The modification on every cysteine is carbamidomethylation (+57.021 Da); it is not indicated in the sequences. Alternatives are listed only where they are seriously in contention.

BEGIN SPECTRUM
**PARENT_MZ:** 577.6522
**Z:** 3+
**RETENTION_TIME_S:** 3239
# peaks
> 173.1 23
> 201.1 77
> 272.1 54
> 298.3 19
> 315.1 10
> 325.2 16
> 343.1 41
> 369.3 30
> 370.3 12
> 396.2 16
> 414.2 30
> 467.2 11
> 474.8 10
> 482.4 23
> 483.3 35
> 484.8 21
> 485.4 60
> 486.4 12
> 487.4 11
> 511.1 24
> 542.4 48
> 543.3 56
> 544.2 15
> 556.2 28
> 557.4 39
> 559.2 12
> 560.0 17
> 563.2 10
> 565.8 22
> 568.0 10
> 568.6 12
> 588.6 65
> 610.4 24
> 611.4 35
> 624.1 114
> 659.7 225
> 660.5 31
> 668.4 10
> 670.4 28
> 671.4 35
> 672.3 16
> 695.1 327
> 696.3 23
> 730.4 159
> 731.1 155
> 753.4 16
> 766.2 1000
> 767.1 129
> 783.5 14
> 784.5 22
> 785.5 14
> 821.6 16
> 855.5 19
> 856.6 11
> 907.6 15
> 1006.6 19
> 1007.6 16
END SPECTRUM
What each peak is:
588.6,y_11^2+
624.1,y_12^2+ +A
659.7,y_13^2+ +A
695.1,y_14^2+ +A
730.4,y_15^2+ +A
766.2,y_16^2+ +A
201.1,b_2 +AE
272.1,b_3 +A
343.1,b_4 +A
414.2,b_5 +A
556.2,b_7 +AA
671.4,y_6-NH3
784.5,y_7-NH3
173.1,a_2
672.3,y_6-NH3 isotope
785.5,y_7-NH3 isotope
First choice: AEAAAAAGVAFLAENAKR - 90%
Elemental formula: C75H123N23O24 | Monoisotopic mass: 1729.9111 Da | Intensity explained: 67% | Bond coverage: 6 of 17 | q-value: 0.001

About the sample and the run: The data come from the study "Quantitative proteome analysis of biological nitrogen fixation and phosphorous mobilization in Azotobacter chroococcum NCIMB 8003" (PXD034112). Conditions of this sample: organism: Azotobacter chroococcum; strain: NCIMB 8003; material: cells. Digested with trypsin. Instrument: Orbitrap Fusion, CID. Fragment masses are of low resolution, good to about 0.5 m/z.